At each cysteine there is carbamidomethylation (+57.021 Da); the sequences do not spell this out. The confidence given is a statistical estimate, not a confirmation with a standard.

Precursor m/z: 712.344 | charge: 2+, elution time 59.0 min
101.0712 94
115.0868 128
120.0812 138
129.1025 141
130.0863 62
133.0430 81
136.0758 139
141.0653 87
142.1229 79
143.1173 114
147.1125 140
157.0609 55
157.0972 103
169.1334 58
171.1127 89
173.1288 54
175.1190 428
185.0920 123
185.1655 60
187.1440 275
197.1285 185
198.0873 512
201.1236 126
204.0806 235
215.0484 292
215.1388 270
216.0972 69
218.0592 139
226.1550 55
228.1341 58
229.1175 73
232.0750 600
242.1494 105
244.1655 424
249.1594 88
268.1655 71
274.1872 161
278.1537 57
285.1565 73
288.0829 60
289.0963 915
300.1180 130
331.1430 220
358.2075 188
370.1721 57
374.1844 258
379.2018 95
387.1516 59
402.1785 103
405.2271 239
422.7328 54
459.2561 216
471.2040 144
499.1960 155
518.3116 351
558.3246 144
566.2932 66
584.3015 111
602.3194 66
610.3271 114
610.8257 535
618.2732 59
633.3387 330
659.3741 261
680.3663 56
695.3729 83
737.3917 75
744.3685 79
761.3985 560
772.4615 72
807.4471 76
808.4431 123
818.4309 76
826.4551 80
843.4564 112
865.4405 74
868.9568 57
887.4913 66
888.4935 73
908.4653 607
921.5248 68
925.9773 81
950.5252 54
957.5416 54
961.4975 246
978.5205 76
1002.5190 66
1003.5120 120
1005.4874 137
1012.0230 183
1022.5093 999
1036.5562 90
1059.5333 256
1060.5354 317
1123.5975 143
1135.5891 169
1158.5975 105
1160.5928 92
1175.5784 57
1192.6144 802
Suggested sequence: ACGLNFQDLMVR
Estimated confidence: 99%
PTMs: only the fixed ones | Elemental formula: C60H98N18O18S2 | Monoisotopic mass: 1422.6748 Da | Explained intensity: 48% | Bonds covered: 10 of 11 | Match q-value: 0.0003 | From protein: Enoyl reductase (ER) domain-containing protein (PSYICH_LOCUS2328, A0A9P0CLS0) | Location: 85-96 | Species: Psylliodes chrysocephalus
Fragment assignments: 175.12 y1 | 274.19 y2 | 405.23 y3 | 518.31 y4 | 633.34 y5 | 761.40 y6 | 908.47 y7 | 1022.51 y8 | 1135.59 y9 | 1192.61 y10 | 232.08 b2 | 289.10 b3 | 402.18 b4 | 744.37 y6-NH3 | 1005.49 y8-NH3 | 1175.58 y10-NH3 | 499.20 b5-NH3 | 204.08 a2 | 374.18 a4 | 143.12 int(GL-CO) | 171.11 int(GL) | 201.12 int(DL-CO) | 218.06 int(CG) | 228.13 int(LN) | 229.12 int(DL) | 285.16 int(GLN) | 331.14 int(CGL) | 101.07 imm Q | 120.08 imm F | 133.04 imm C(cam)

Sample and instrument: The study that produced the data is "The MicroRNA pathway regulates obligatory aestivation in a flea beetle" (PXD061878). The sample under study is from Psylliodes chrysocephalus. Sample conditions: material: whole body, adult females (pool of 4). Proteins were digested with trypsin. The instrument in this experiment was Q Exactive; ions were fragmented by HCD.